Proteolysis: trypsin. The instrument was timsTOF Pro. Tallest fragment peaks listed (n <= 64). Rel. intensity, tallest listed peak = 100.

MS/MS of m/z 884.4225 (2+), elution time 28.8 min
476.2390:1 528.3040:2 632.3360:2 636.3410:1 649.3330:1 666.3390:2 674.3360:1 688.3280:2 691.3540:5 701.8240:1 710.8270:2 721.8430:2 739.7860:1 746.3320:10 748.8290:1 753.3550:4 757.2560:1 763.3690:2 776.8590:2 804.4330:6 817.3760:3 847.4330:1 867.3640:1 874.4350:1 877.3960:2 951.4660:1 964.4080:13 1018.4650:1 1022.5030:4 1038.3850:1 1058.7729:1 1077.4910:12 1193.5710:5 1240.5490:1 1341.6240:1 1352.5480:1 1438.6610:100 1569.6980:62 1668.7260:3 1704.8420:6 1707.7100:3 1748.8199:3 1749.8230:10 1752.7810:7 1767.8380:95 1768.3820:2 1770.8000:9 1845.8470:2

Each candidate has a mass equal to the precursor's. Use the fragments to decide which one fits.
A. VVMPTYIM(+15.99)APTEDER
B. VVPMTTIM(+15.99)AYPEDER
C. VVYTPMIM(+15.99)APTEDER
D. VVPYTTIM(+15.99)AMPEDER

Choose A, VVMPTYIM(+15.99)APTEDER. Count the b and y ions that match: 12 for A, 3 for B, 9 for C and 1 for D.

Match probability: 0.99
Labelled peaks: y12 (1438.6610), prec (1767.8380), y13 (1569.6980), y8 (964.4080), y9 (1077.4910), y6 (746.3320), b7 (804.4330), b6 (691.3540), b9 (1022.5030), y7 (817.3760), y12-H2O 2+ (710.8270), y10 (1240.5490), b8 (951.4660), y11 (1341.6240)